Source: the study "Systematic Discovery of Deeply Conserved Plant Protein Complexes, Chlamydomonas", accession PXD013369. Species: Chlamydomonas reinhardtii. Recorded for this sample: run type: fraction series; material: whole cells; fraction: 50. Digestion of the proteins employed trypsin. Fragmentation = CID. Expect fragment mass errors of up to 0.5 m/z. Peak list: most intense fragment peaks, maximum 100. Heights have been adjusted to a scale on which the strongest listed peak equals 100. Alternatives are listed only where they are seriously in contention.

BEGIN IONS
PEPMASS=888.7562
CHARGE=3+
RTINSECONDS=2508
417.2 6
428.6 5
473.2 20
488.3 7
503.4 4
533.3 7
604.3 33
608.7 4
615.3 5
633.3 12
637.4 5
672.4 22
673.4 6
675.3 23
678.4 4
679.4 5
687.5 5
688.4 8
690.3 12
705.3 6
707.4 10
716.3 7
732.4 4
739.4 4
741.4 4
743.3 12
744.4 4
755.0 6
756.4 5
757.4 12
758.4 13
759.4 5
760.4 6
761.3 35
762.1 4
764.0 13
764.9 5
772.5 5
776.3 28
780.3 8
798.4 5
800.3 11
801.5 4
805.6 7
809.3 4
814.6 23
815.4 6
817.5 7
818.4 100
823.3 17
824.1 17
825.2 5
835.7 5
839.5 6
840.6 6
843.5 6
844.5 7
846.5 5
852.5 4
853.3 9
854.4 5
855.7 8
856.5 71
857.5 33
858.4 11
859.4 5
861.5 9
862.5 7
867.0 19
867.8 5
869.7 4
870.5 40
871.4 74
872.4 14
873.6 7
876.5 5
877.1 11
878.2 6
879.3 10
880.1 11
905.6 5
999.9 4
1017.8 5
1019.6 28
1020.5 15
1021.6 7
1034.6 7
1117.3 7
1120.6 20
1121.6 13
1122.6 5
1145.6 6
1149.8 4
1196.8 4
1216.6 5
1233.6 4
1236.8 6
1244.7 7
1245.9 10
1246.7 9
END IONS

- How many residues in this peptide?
  Its length is 25 residues.

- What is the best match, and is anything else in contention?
  HEVETFESADAGASLTYPQQAGTVR (99%)

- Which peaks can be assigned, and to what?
  503.4  y5
707.4  b14-H2O++
741.4  y7-H2O
743.3  b6
744.4  b6 M+1
760.4  y15++
764.0  b15-H2O++
814.6  b16-H2O++
818.4  y16++
823.3  b16++
853.3  y17++
856.5  y8
857.5  y8 M+1
1019.6  y9
1020.5  y9 M+1
1120.6  y10
1121.6  y10 M+1
1233.6  y11
1245.9  b24++

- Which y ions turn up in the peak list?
  y5, y8, y9, y10, y11, y15, y16 and y17.

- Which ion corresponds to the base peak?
  Ion y16++ is the peak at m/z 818.4: the last 16 residues (DAGASLTYPQQAGTVR), charge 2+.